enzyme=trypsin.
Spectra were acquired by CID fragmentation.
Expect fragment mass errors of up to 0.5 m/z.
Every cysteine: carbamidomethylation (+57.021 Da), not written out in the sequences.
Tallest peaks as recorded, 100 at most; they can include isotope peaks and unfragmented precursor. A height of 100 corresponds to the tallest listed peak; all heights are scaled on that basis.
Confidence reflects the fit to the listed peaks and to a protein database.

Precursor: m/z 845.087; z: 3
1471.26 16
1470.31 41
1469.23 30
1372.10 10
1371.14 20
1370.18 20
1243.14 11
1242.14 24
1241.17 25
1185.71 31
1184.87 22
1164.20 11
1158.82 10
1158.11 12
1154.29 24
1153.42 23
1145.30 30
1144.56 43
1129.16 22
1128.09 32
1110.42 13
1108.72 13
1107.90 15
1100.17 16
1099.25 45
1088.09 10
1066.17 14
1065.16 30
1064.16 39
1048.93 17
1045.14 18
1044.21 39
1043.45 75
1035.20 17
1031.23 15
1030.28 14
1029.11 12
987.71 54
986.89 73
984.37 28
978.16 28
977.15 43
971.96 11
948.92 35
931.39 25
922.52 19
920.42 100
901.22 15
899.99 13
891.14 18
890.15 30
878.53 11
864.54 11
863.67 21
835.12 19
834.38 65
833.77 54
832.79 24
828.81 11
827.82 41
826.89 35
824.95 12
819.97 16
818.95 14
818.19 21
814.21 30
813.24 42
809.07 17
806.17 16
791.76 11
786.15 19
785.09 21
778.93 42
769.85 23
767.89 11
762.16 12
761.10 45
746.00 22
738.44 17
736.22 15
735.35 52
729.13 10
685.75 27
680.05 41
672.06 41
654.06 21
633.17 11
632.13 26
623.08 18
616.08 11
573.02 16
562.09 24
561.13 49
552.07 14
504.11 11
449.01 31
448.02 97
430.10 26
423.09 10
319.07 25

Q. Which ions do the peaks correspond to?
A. y3 = 319.07, y4 = 448.02, y4 M+1 = 449.01, y5 = 561.13, y5 M+1 = 562.09, b5 = 573.02, y6 = 632.13, y6 M+1 = 633.17, b6-H2O = 654.06, b6 = 672.06, b12^2 = 685.75, b13^2 = 735.35, y7 = 761.10, y7 M+1 = 762.16, b14^2 = 778.93, b7 = 785.09, b15-H2O^2 = 813.24, y8 = 890.15, y8 M+1 = 891.14, b8 = 899.99, y17^2 = 931.39, y9 = 977.15, y9 M+1 = 978.16, b18^2 = 986.89, b9 = 1029.11, y19^2 = 1031.23, b19^2 = 1043.45, y10 = 1064.16, y10 M+1 = 1065.16, b20^2 = 1107.90, b10 = 1128.09, b10 M+1 = 1129.16, y21^2 = 1153.42, b11 = 1241.17, b11 M+1 = 1242.14

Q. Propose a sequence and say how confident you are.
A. NLDETVLDEVIEVSSEEAIETAK - 99%

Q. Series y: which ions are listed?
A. y3, y4, y5, y6, y7, y8, y9, y10, y17, y19 and y21.

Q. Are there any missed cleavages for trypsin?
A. None present.

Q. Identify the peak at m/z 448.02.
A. m/z 448.02 corresponds to y4, i.e. the last 4 residues (ETAK), charge 1+.